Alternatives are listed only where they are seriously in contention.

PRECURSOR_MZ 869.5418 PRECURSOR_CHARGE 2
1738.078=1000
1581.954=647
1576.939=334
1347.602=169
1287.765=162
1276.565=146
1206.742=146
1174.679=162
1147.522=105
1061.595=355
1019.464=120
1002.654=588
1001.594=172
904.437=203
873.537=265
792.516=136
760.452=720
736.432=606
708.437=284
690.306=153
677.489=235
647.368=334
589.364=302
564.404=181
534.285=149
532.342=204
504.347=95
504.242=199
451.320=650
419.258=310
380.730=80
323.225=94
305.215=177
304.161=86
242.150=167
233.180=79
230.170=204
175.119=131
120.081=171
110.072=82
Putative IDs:
1. (tmtpro)-NLGFPLDLIK(tmtpro), probability 99%
Mods: a TMTpro tag on the N-terminus and a TMTpro tag on K10 | Molecular formula: C70[13C]14H138N14[15N]4O20 | Precursor mass error: +0.3 ppm | Explained intensity: 55% | Bond coverage: 8 of 9 | Protein: alanine--tRNA ligase (LOC103048102, A0A9F3QU84) | Location: 46-55 | Measured neutral mass: 1737.069 Da | Order taken from the database: P5-L6
Interpreted peaks: {"y(1)": 451.320, "y(2)": 564.404, "y(3)": 677.489, "y(4)": 792.516, "y(6)": 1002.654, "y(8)": 1206.742, "b(1)": 419.258, "b(2)": 532.342, "b(3)": 589.364, "b(4)": 736.432, "b(7)": 1061.595, "b(8)": 1174.679, "b(9)": 1287.765, "a(2)": 504.347, "a(4)": 708.437, "precursor": 1738.078, "imm F": 120.081, "intact tag": 305.215}

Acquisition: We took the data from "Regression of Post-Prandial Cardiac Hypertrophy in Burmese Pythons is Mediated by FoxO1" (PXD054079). Biological source: Python bivittatus. Conditions of this sample: material: heart ventricle tissue; mixed: pooled feeding timepoints (TMT multiplex). For digestion, trypsin was used. Data were collected on Q Exactive HF-X. Fragment peaks have been charge-reduced to 1+ wherever their charge could be determined.